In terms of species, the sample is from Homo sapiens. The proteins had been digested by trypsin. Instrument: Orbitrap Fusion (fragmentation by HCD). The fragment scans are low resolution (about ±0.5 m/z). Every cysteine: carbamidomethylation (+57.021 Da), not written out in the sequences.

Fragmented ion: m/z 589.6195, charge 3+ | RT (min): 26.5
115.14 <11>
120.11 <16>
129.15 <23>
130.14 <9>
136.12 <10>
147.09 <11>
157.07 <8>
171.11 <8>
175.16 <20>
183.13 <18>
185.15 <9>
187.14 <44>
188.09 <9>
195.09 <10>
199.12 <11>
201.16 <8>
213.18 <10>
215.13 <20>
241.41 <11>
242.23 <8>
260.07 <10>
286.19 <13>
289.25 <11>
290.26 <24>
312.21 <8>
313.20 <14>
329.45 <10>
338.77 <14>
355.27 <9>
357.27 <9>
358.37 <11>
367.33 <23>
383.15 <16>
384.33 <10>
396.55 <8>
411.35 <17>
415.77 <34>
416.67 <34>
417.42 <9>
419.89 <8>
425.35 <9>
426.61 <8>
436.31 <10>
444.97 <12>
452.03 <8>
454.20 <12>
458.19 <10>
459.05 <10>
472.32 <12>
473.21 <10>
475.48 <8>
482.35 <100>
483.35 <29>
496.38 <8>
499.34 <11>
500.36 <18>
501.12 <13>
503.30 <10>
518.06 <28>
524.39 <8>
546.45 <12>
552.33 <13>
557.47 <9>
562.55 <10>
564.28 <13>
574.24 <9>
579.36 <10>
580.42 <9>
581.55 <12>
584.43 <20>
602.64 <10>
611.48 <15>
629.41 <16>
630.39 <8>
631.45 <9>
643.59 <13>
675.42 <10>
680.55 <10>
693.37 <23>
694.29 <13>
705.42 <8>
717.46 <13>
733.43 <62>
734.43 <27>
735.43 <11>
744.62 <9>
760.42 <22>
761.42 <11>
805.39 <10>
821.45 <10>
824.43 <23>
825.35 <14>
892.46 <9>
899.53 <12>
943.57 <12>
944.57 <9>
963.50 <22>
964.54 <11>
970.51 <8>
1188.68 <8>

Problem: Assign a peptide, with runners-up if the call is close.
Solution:
* RGGPGGPPGPLMEQM(+15.99)GGR - almost certain

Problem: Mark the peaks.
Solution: 129.15 a1, 175.16 y1, 213.18 b5 2+, 215.13 y2-NH3, 289.25 y3, 290.26 b7 2+, 338.77 b8 2+, 367.33 b9 2+, 415.77 b10 2+, 425.35 b5, 436.31 y4, 472.32 b11 2+, 482.35 b6, 483.35 b6 M+1, 518.06 y9 2+, 546.45 y10 2+, 564.28 y5, 579.36 b7, 602.64 b13 2+, 643.59 y12 2+, 693.37 y6, 694.29 y6 M+1, 733.43 b9, 734.43 b9 M+1, 824.43 y7, 825.35 y7 M+1, 943.57 b11, 944.57 b11 M+1, 1188.68 y11

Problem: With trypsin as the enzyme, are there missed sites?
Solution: It contains 1, located after R1.

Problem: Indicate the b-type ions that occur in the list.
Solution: b5, b6, b7, b8, b9, b10, b11 and b13.

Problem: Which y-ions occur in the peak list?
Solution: y1, y3, y4, y5, y6, y7, y9, y10, y11 and y12.